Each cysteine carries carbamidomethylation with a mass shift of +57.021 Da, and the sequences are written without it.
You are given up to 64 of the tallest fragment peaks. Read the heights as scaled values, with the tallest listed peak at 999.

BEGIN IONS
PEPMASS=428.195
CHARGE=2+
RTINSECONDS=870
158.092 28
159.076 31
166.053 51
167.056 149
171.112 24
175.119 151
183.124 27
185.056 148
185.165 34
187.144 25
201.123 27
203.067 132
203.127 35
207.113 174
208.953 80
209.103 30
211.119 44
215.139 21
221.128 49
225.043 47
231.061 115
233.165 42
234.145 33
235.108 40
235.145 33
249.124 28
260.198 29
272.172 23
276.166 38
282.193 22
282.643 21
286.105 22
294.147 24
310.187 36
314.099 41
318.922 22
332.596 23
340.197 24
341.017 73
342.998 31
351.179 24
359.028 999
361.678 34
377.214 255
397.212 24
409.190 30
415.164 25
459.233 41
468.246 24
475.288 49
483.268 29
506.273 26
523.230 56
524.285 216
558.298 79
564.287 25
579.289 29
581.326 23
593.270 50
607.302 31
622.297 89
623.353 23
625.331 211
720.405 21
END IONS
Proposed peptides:
* DDTFTTR: 0.99
Modified residues: none; Monoisotopic mass: 854.3770 Da; Intensity explained: 28%; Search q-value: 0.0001; Protein match: Puromycin-sensitive aminopeptidase isoform X1 (LOC107782212, A0AC58TYF1); Protein positions: 294-300; Precursor neutral mass: 854.375 Da
Annotation: 158.092: y(1)-NH3, 175.119: y(1), 203.067: a(2), 231.061: b(2), 276.166: y(2), 314.099: b(3)-H2O, 361.678: y(6)-H2O++, 377.214: y(3), 506.273: y(4)-H2O, 524.285: y(4), 625.331: y(5)

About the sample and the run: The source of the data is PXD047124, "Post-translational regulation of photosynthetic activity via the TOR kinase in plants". This one is from Nicotiana benthamiana. Conditions of this sample: material: leaf; treatment: biotin labelling; time: 2 h; extract: streptavidin enrichment of biotinylated proteins. Proteins were subjected to digestion with trypsin. Acquisition details: instrument Q Exactive, fragmentation HCD.